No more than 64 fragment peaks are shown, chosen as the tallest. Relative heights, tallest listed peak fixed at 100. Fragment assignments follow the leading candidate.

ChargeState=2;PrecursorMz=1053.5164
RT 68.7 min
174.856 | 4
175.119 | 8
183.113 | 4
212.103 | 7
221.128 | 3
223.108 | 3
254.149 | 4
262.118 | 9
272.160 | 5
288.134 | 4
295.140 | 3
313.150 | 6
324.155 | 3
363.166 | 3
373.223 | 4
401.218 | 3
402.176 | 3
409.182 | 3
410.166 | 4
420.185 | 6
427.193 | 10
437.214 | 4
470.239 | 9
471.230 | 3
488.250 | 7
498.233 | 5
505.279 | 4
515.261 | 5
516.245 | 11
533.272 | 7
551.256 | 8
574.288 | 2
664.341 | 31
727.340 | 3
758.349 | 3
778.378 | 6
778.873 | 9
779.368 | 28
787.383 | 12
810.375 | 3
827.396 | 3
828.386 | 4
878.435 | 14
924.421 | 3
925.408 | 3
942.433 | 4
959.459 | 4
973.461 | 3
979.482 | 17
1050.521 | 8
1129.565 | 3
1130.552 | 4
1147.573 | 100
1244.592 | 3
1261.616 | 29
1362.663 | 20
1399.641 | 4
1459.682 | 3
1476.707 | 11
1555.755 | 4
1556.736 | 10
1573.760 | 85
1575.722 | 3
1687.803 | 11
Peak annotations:
175.119 y1
437.214 y3
551.256 y4
664.341 y5
779.368 y6
878.435 y7
979.482 y8
1050.521 y9
1147.573 y10
574.288 y10^2
1261.616 y11
1362.663 y12
1476.707 y13
1573.760 y14
787.383 y14^2
1687.803 y15
272.160 b3
533.272 b5
959.459 b9
420.185 y3-17
1129.565 y10-18
1130.552 y10-17
1244.592 y11-17
1459.682 y13-17
1556.736 y14-17
778.378 y14-18^2
778.873 y14-17^2
254.149 b3-18
401.218 b4-18
515.261 b5-18
516.245 b5-17
727.340 b7-17
827.396 b8-18
828.386 b8-17
942.433 b9-17
505.279 a5
212.103 internal NP
262.118 internal FN
295.140 internal PNT-18
313.150 internal PNT
363.166 internal TFN
427.193 internal NPNT
Assignment: IGTFNPNTNPATVDLNFDR
Match confidence: 99%
Modifications: none
Elemental formula: C92H140N26O31
Mass error: +0.2 ppm
Intensity explained: 86%
Organism: Segatella baroniae
Order not fixed by the main ion series: I1-T3, F17-D18

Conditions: The sample was taken from Segatella baroniae B14. The sample: strain: B14; material: cells; medium: M2-B. Proteolysis was carried out with trypsin. These are HCD spectra acquired on Q Exactive HF.